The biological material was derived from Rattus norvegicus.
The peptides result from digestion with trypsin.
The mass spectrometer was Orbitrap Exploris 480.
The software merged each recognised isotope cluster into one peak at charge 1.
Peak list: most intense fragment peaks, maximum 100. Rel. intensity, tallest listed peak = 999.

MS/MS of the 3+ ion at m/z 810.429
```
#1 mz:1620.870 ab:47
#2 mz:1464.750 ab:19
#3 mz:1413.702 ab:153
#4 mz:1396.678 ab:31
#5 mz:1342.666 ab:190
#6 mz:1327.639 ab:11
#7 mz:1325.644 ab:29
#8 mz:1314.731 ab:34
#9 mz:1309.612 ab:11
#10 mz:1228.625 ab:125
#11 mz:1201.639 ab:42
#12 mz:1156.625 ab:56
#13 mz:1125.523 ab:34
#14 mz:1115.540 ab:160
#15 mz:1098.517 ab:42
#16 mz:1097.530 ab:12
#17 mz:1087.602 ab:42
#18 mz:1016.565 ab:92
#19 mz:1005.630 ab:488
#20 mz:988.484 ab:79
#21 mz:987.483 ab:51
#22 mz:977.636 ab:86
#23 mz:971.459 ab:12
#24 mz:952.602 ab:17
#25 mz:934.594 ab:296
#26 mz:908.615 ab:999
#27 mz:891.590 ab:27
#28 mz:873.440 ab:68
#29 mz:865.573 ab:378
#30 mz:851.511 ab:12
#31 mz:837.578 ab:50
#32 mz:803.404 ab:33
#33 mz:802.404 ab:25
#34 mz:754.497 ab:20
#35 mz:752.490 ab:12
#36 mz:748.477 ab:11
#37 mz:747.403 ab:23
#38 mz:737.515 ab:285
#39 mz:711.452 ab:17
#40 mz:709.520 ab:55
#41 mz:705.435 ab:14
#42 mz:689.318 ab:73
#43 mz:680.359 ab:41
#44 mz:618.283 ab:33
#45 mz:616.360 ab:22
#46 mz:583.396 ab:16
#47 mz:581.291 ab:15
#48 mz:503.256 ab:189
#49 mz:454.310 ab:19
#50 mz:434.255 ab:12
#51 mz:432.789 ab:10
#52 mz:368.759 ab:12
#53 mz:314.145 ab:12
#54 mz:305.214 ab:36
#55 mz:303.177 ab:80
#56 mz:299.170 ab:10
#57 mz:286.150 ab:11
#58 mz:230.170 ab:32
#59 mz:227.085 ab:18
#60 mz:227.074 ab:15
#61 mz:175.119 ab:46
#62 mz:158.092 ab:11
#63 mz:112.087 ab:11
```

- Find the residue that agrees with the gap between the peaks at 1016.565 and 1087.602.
  The difference is 71.037, which corresponds to alanine (A), residue mass 71.037.

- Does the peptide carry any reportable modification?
  Yes. Reportable: a TMTpro tag on the N-terminus, a TMTpro tag on K1 and trioxidation on C3.

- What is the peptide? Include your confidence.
  (tmtpro)-K(tmtpro)QC(triox)ANLQNAIADAEQR
Probability correct: 90%
Close rivals: n/a

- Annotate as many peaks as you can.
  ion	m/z
immonium R-NH3	112.087
y1-NH3	158.092
y1	175.119
y2-NH3	286.150
internal ANL	299.170
y2	303.177
tag ion	305.214
internal QNA	314.145
y4	503.256
y5	618.283
y6	689.318
a1	709.520
b1	737.515
y7	802.404
a2	837.578
b2	865.573
y8	873.440
y9	987.483
b3	1016.565
b4	1087.602
y10-H2O	1097.530
y10-NH3	1098.517
y10	1115.540
b5	1201.639
y11	1228.625
b6	1314.731
y12-NH3	1325.644
y12	1342.666
y13-NH3	1396.678
y13	1413.702